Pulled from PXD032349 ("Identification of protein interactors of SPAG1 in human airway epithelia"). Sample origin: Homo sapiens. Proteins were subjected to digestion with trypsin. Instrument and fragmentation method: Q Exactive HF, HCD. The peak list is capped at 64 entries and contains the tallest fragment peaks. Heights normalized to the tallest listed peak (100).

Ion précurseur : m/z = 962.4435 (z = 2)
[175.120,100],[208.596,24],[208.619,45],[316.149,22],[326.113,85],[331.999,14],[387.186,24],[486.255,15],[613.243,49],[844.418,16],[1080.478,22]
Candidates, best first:
#1 TDVAVKDDPELQTWC(+47.98)R (confidence 0.40)
Annotation:
* 175.12 = y1
* 326.11 = y2
* 613.24 = y4
* 1080.48 = y8
* 316.15 = b3
* 387.19 = b4
* 486.26 = b5
* 844.42 = b8